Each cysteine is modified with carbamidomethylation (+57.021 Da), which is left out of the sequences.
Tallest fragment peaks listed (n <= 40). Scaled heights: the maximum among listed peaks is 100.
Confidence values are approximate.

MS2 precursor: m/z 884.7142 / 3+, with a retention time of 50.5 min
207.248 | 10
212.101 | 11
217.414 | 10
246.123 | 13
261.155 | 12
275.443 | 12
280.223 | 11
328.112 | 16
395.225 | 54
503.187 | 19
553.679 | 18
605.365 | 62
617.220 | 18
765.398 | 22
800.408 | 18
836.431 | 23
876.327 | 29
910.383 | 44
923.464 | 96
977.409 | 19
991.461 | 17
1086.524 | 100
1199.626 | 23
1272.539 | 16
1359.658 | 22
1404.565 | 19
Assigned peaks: [(1086.52, "y9+"), (923.46, "y8+"), (605.37, "y5+"), (395.23, "y3+"), (876.33, "b7+"), (836.43, "y7+"), (765.40, "y6+"), (503.19, "b4+")]
Candidates, best first:
1. SDHYNCVSSGGQCLYSACPIFTK isolated at M+1 [probable, 85%]
2. something else [outside chance, 15%]
PTMs: only the fixed ones | Elemental formula: C112H167N31O38S3 | Cleavages seen: 8 of 22 | From protein: Beta-defensin 1 (DEFB1, P60022) | Organism: Homo sapiens | Order not fixed by the main ion series: S1-Y4, N5-V7, S8-L14, P19-I20, F21-K23

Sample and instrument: Source species: Homo sapiens. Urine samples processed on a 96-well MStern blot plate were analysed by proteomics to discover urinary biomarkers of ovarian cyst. Recorded for this sample: material: urine; method: MStern blot, Q Exactive, 75 min gradient, DDA. Digestion enzyme: trypsin. Fragmentation technique: HCD.